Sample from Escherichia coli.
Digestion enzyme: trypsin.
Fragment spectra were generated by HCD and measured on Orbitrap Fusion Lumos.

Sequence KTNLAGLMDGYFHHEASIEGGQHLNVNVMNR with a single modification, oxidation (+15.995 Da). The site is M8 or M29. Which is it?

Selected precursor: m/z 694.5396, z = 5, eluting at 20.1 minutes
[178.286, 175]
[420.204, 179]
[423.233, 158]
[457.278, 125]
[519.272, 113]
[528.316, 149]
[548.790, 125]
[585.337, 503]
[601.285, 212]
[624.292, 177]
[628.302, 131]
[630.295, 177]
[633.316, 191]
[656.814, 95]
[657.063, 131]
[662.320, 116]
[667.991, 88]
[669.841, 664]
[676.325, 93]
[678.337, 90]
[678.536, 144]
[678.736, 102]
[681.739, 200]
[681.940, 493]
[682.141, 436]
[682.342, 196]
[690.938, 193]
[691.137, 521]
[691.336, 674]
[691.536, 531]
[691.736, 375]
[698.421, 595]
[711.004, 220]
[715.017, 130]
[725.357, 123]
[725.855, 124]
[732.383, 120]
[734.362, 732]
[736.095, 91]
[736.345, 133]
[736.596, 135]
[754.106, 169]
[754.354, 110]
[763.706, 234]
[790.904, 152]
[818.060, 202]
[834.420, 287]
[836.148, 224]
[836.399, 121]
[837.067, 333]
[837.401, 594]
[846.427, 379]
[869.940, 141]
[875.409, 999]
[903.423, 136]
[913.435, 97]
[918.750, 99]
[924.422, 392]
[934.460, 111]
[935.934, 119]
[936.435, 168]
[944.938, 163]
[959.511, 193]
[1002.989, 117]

M8 bears the modification, and the peptide is KTNLAGLM(ox)DGYFHHEASIEGGQHLNVNVMNR. M8 fits y(12) 2+ at 669.841, y(13) 2+ at 734.362 and y(23) 3+ at 875.409; the alternative, M29, fails to.

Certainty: 0.99
Fragment ions: y(3) 420.204, y(4) 519.272, y(5) 633.316, y(6) 732.383, y(7) 846.427, y(8) 959.511, y(9) 2+ 548.790, y(12) 2+ 669.841, y(13) 2+ 734.362, y(14) 2+ 790.904, y(15) 2+ 834.420, y(16) 2+ 869.940, y(17) 2+ 934.460, y(18) 2+ 1002.989, y(20) 3+ 763.706, y(21) 3+ 818.060, y(22) 3+ 837.067, y(23) 3+ 875.409, y(24) 3+ 924.422, b(4) 457.278, b(5) 528.316, b(6) 585.337, b(7) 698.421, b(8) 2+ 423.233, b(16) 3+ 601.285, b(17) 2+ 944.938, b(17) 3+ 630.295, b(18) 3+ 667.991, b(19) 3+ 711.004, y(13)-H2O 2+ 725.357, y(13)-NH3 2+ 725.855, b(17)-H2O 2+ 935.934, b(17)-NH3 2+ 936.435, prec-CH4SO 5+ 681.739, prec-H2O 5+ 690.938, prec-NH3 5+ 691.137, prec-CH4SO 5+ 13C 681.940, prec-CH4SO 5+ 13C2 682.141, prec-CH4SO 5+ 13C3 682.342, prec-NH3 5+ 13C 691.336, prec-NH3 5+ 13C2 691.536, prec-NH3 5+ 13C3 691.736, y(22) 3+ 13C 837.401